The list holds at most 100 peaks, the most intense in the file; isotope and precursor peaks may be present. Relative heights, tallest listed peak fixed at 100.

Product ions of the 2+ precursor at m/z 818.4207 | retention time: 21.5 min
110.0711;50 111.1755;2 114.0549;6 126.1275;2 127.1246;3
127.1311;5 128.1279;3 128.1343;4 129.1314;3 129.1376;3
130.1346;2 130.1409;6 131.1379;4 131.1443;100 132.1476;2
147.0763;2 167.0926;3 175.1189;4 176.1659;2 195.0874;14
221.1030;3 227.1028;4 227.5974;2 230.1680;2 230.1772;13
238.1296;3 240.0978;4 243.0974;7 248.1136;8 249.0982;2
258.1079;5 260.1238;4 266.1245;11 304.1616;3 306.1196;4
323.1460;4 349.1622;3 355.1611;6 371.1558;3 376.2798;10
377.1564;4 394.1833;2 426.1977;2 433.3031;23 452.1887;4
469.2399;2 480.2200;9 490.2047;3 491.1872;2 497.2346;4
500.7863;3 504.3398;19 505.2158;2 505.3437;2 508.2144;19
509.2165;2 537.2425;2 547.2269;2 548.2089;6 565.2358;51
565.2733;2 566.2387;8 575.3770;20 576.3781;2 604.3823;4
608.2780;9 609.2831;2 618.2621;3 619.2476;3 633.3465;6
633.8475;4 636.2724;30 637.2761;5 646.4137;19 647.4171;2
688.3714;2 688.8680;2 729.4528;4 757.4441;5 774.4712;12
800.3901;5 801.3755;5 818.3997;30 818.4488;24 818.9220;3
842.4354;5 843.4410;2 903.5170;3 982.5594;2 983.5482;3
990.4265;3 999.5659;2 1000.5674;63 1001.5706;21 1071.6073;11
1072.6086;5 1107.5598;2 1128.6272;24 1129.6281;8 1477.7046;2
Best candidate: (+42.01)-AEQHGAPEQAAAGK(+229.16)
Confidence: very high
Modified residues: acetylation on the N-terminus and a TMT 6/10/11-plex tag on K14; Formula: C66[13C]4H111N20[15N]O24; Precursor mass error: +3.2 ppm; Protein's organism: Mus musculus; Measured neutral mass: 1634.827 Da; Order not fixed by the main ion series: none
Annotated peaks: imm(H) (110.0711), b1 (114.0549), reporter ion (126.1275), reporter ion (127.1246), reporter ion (127.1311), reporter ion (128.1279), reporter ion (128.1343), reporter ion (129.1314), reporter ion (129.1376), reporter ion (130.1346), reporter ion (130.1409), reporter ion (131.1379), reporter ion (131.1443), reporter ion+i (132.1476), HG-CO internal (167.0926), HG internal (195.0874), PE internal (227.1028), QH-CO internal (238.1296), EQ-H2O internal (240.0978), b2 (243.0974), EQ internal (258.1079), QH internal (266.1245), QHG internal (323.1460), PEQ internal (355.1611), b3 (371.1558), y1 (376.2798), QHGA internal (394.1833), APEQ internal (426.1977), y2 (433.3031), EQHG internal (452.1887), a4 (480.2200), b4-H2O (490.2047), b4-NH3 (491.1872), PEQAA internal (497.2346), y8²⁺ (500.7863), y3 (504.3398), y3+i (505.3437), b4 (508.2144), b4+i (509.2165), a5 (537.2425), b5-H2O (547.2269), b5-NH3 (548.2089), b5 (565.2358), b5+i (566.2387), y4 (575.3770), y4+i (576.3781), a6 (608.2780), a6+i (609.2831), b6-H2O (618.2621), b6-NH3 (619.2476), y11²⁺ (633.3465), y11²⁺+i (633.8475), b6 (636.2724), b6+i (637.2761), y5 (646.4137), y5+i (647.4171), y12-H2O²⁺ (688.3714), y12-NH3²⁺ (688.8680), y6-NH3 (757.4441), y6 (774.4712), y7 (903.5170), y8-H2O (982.5594), y8-NH3 (983.5482), b9 (990.4265), y8 (1000.5674), y8+i (1001.5706), y9 (1071.6073), y9+i (1072.6086), y10 (1128.6272), y10+i (1129.6281)

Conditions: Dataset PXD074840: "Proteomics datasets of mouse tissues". The sample originates from Mus musculus. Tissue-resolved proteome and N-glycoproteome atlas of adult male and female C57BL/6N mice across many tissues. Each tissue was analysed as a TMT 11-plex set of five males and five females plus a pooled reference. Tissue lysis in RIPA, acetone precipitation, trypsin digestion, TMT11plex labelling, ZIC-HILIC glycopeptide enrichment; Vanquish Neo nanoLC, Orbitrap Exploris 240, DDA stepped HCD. Experimental condition: strain: C57BL/6N; sex: male and female mixed in TMT set. Proteolysis: trypsin. Instrument used: Orbitrap Exploris 240. Fragmentation used: HCD.